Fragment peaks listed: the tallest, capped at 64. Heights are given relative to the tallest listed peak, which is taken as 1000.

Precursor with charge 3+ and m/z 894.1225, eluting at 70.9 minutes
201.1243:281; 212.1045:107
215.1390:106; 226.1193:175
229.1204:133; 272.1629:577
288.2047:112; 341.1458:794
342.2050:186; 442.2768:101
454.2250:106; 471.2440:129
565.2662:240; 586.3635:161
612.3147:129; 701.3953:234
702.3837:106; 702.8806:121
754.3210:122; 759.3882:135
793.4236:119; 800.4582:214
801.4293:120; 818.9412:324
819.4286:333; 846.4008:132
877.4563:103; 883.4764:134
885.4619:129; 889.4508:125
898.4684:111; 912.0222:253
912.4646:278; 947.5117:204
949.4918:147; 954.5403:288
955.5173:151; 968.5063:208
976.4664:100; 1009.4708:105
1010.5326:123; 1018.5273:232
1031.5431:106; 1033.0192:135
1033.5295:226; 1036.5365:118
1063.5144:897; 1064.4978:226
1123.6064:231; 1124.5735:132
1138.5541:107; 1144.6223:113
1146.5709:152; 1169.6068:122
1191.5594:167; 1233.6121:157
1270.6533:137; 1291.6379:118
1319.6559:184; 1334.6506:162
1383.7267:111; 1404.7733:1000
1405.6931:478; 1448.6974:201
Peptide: (-17.03)-QLPQDLGTAYYLTSQAM(+15.99)VDNLALR
Probability correct: 0.90
Chemical formula: C118H186N30O39S
Precursor mass error: +9.0 ppm
Explained intensity: 16%
Protein: Enoyl-CoA hydratase domain-containing protein 3, mitochondrial (ECHDC3, Q96DC8)
Position in protein: 258-281
Protein's organism: Homo sapiens
Residues whose order the peaks leave open: Q1-D5, L6-L12, N20-A22, L23-R24
Annotation:
201.1243:281 ?; 212.1045:107 ?
215.1390:106 ?; 226.1193:175 ?
229.1204:133 ?; 272.1629:577 ?
288.2047:112 y2; 341.1458:794 ?
342.2050:186 y3-NH3; 442.2768:101 ?
454.2250:106 ?; 471.2440:129 ?
565.2662:240 b5; 586.3635:161 y5
612.3147:129 ?; 701.3953:234 y6
702.3837:106 ?; 702.8806:121 ?
754.3210:122 ?; 759.3882:135 ?
793.4236:119 ?; 800.4582:214 y7
801.4293:120 ?; 818.9412:324 ?
819.4286:333 ?; 846.4008:132 ?
877.4563:103 ?; 883.4764:134 ?
885.4619:129 ?; 889.4508:125 b9-H2O
898.4684:111 ?; 912.0222:253 ?
912.4646:278 ?; 947.5117:204 y8
949.4918:147 ?; 954.5403:288 ?
955.5173:151 ?; 968.5063:208 ?
976.4664:100 ?; 1009.4708:105 ?
1010.5326:123 ?; 1018.5273:232 y9
1031.5431:106 ?; 1033.0192:135 ?
1033.5295:226 ?; 1036.5365:118 ?
1063.5144:897 ?; 1064.4978:226 ?
1123.6064:231 ?; 1124.5735:132 ?
1138.5541:107 ?; 1144.6223:113 ?
1146.5709:152 y10; 1169.6068:122 ?
1191.5594:167 ?; 1233.6121:157 y11
1270.6533:137 ?; 1291.6379:118 ?
1319.6559:184 ?; 1334.6506:162 y12
1383.7267:111 ?; 1404.7733:1000 ?
1405.6931:478 ?; 1448.6974:201 ?

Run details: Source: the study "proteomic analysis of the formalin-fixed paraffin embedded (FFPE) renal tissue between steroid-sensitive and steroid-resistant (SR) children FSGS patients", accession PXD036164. The biological source of the sample is Homo sapiens. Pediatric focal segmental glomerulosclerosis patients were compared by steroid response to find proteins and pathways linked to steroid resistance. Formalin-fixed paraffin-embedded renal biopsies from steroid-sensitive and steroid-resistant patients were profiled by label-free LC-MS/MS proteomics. Experimental condition: material: kidney biopsy, formalin-fixed paraffin-embedded; clinical group: focal segmental glomerulosclerosis (children). Protein cleavage by trypsin. The instrument was Q Exactive HF, and the fragmentation method was HCD.